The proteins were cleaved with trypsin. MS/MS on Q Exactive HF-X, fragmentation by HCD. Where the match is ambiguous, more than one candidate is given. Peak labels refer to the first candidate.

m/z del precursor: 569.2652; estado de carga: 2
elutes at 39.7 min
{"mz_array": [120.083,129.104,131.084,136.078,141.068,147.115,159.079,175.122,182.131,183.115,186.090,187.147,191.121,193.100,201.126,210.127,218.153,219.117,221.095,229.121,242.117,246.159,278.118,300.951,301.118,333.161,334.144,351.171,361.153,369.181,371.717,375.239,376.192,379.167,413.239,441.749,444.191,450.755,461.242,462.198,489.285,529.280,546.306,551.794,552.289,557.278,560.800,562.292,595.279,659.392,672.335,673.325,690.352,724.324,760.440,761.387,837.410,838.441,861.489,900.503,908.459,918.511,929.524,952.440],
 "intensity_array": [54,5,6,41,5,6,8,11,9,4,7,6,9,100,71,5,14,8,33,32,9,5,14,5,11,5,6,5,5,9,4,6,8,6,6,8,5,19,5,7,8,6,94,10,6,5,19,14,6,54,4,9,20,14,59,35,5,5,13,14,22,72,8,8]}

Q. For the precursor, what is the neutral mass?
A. The expression (m/z − 1.00728) × 2 evaluates to 1136.516 Da.

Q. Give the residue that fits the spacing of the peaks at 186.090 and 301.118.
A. With a residue mass of 115.027, aspartate (D) matches the gap of 115.028.

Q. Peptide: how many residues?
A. Residue count: 10.

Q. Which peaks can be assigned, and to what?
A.
mz,ion
120.083,immonium F
129.104,y_1-H2O
147.115,y_1
186.090,b_2
201.126,y_2-NH3
218.153,y_2
301.118,b_3
595.279,y_5
724.324,y_6
837.410,y_7
952.440,y_8

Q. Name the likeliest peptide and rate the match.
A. ANDLEDFDAK
P(correct): 99%
Probable co-eluting peptide: GYGTTLGNSLR [z=2] - y_1 175.122, b_2 221.095, b_3 278.118, y_3 375.239, b_4 379.167, y_4 489.285, y_5 546.306, y_6 659.392, y_7 760.440, y_8 861.489, y_9 918.511